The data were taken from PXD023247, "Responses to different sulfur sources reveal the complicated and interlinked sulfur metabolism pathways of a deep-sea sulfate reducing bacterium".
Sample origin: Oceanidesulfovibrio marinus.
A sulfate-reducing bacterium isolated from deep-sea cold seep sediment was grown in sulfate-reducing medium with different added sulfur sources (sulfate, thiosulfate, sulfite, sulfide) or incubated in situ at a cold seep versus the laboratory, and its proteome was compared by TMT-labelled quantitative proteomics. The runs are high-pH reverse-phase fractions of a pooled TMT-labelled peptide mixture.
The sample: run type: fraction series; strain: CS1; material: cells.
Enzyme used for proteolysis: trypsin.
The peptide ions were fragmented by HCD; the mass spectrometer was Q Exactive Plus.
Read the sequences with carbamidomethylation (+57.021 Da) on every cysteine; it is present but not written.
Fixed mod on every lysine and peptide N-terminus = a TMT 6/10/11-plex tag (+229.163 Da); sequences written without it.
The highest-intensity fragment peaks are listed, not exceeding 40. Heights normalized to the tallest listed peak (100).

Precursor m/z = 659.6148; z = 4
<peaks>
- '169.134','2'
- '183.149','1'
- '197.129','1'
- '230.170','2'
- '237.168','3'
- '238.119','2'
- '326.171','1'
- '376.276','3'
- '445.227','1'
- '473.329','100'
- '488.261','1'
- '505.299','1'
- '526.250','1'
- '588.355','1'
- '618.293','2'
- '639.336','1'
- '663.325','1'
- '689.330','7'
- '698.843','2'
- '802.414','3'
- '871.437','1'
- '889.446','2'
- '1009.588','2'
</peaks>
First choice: DESGALSPVEEALVGT[-18.0106]PIADPK
Estimated probability: 20%
Other possibilities: DESGALSPVEE[-18.0106]ALVGTPIADPK (prob. 5%); DESGALSPVE[-18.0106]EALVGTPIADPK (prob. 5%)
Precursor neutral mass: 2634.430 Da
Fragment ions (first sequence): 169.134 [internal PV-CO] | 197.129 [internal PV] | 230.170 [cleaved tag] | 237.168 [y2^2+] | 238.119 [internal GT[-18.0106]P] | 326.171 [internal PVE] | 376.276 [y1] | 473.329 [y2] | 505.299 [y8^2+] | 526.250 [internal PVEEA] | 588.355 [y3] | 618.293 [b4] | 639.336 [internal PVEEAL] | 689.330 [b5] | 802.414 [b6] | 871.437 [b7-H2O] | 889.446 [b7] | 1009.588 [y8]